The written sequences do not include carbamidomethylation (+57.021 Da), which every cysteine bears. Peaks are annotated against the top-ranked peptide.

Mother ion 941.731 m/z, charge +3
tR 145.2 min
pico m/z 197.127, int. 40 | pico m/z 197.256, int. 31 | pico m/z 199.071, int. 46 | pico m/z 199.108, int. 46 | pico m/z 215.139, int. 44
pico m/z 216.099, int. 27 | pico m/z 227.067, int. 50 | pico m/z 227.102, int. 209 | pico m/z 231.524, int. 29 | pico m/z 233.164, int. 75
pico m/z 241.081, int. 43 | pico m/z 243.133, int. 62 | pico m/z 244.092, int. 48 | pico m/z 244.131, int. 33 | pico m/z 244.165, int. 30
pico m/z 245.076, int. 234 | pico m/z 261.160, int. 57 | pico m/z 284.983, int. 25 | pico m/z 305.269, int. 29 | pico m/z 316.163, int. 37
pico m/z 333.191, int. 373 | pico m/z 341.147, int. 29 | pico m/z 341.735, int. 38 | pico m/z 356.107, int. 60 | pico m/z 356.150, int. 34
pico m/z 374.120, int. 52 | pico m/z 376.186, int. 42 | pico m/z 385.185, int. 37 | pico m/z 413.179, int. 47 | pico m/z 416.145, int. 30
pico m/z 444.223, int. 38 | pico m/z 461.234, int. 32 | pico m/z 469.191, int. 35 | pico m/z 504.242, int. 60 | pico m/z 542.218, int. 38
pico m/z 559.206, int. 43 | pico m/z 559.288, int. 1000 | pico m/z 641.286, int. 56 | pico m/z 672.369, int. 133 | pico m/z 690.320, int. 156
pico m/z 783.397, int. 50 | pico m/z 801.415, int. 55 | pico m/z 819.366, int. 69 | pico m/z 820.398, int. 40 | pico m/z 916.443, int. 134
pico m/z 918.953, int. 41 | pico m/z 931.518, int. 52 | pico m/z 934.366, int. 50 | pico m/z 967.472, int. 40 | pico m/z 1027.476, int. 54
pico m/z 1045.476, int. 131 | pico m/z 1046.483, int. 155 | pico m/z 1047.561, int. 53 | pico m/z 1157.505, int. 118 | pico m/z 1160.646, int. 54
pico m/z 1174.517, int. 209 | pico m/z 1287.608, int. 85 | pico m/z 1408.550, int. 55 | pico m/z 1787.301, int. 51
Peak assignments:
y2	333.191
y4	559.288
y5	672.369
y6	801.415
y7	916.443
y8	1045.476
y9	1174.517
y10	1287.608
b2	261.160
b3	376.186
b4	504.242
b5	690.320
b6	819.366
y2-17	316.163
y3-18	444.223
y6-18	783.397
y8-18	1027.476
y9-17	1157.505
a2	233.164
internal PE-28	199.108
internal EL-28	215.139
internal DQ-28	216.099
internal ED-18	227.067
internal PE	227.102
internal EL	243.133
internal DQ	244.092
internal ED	245.076
internal EDE-18	356.107
internal EDE	374.120
internal PEW	413.179
y8 isotope	1046.483
Shortlist:
* LFDQWEDNDEDELEEDELPEWK - 0.99
Mods: none | Elemental formula: C124H171N27O49 | Calculated mass: 2822.1719 Da | Explained intensity: 78% | Bonds covered: 13 of 21 | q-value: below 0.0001 | Measured neutral mass: 2822.171 Da | Order not shown by the fragments: L1-F2, D7-E12, P19-E20, W21-K22

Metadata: This sample is of Mytilus edulis origin. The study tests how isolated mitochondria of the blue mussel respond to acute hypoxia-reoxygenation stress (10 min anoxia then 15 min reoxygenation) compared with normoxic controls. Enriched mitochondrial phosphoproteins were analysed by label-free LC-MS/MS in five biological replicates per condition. Sample conditions: material: digestive gland mitochondria; extract: phosphoprotein enrichment; treatment: normoxic control. Proteins were cut into peptides with trypsin. The instrument was Q Exactive.